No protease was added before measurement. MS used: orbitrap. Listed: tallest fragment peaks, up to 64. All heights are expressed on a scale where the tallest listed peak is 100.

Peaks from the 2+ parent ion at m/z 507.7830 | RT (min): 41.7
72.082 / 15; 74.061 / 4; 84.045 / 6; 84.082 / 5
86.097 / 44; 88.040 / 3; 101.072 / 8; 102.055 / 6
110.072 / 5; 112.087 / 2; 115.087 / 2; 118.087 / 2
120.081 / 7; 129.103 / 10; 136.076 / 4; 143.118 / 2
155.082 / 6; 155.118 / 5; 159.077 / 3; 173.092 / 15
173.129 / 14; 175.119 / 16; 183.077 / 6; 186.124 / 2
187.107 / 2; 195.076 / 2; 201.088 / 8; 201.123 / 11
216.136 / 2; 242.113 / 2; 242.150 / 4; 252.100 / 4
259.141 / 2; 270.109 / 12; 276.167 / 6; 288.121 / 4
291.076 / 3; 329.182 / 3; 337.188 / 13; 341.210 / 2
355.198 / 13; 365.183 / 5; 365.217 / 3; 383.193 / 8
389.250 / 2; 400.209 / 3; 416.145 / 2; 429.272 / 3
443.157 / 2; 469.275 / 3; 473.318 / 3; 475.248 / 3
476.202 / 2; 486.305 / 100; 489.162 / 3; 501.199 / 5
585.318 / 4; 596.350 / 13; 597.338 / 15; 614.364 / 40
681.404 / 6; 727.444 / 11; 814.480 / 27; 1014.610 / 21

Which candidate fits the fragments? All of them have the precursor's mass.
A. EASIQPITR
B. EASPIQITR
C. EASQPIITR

Which one? A, EASIQPITR. Matched b and y ion counts: 9 for A, 7 for B and 7 for C.

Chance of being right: 0.99
Labelled peaks: 486.305 [y4+], 86.097 [imm(L/I)], 614.364 [y5+], 814.480 [y7+], 175.119 [y1+], 597.338 [y5-NH3+], 173.092 [a2+], 173.129 [internal SI-CO], 596.350 [y5-H2O+], 270.109 [b3-H2O+], 201.123 [internal SI], 727.444 [y6+], 383.193 [b4-H2O+], 101.072 [imm(Q)], 201.088 [b2+], 276.167 [y2+], 102.055 [a1+], 84.045 [imm(E-H2O)], 183.077 [b2-H2O+], 288.121 [b3+], 74.061 [imm(T)], 242.150 [internal IQ], 469.275 [y4-NH3+], 159.077 [internal AS], 329.182 [internal SIQ], 112.087 [imm(R-NH3)], 259.141 [y2-NH3+], 389.250 [y3+]